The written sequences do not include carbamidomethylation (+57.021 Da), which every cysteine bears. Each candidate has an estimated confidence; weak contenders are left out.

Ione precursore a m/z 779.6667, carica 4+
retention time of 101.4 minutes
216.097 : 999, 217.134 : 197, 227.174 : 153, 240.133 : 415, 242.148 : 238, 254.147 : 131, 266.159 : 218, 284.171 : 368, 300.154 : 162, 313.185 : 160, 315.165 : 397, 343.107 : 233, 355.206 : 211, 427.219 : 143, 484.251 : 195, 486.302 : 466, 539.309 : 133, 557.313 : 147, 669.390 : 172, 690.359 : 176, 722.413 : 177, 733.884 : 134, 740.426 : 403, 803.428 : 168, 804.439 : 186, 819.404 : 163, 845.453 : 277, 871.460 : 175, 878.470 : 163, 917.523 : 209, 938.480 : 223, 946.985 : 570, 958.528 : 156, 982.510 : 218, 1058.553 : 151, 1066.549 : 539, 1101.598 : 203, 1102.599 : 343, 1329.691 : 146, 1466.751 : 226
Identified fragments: 284.171 y2 +HK; 355.206 y3 +A; 484.251 y4 +E; 845.453 y7 +TFI; 958.528 y8 +L; 1329.691 y11 +EEL; 1466.751 y12 +H; 733.884 y12^2+; 946.985 y16^2+; 982.510 y17^2+ +A; 1066.549 y19^2+ +PA; 216.097 b2 +SQ; 315.165 b3 +V; 669.390 b7; 740.426 b8 +A; 871.460 b9 +M; 266.159 y2-H2O; 938.480 y16-NH3^2+; 722.413 b8-H2O; 227.174 internal LL; 240.133 internal PAA; 242.148 internal LGA; 313.185 internal GALA; 427.219 internal PTID
Peptide: SQVLGALAMLPAAPTIDHEELLTFIEAHK
Confidence in the match: very strong
Lower-ranked matches: none
Formula: C141H227N35O42S
Theoretical neutral mass: 3114.6424 Da
Precursor error: -1.5 ppm
Intensity explained: 68%
Cleavages seen: 15 of 28
From protein: Ribonuclease VapC (vapC, A0A0K2GFB8)
Position in protein: 49-77
Measured neutral mass: 3114.638 Da

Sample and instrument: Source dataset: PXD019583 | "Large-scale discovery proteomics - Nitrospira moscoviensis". Sample source (organism): Nitrospira moscoviensis. Experimental condition: run type: fraction series; strain: M-1; genome: NZ_CP011801.1; material: cells; medium: NOB mineral salts medium with nitrite; setting: membrane bioreactor, steady state; extract: soluble protein fraction, high pH reversed-phase fractionated; fraction: high pH fraction 8. Digestion protease: trypsin. The instrument was Q Exactive.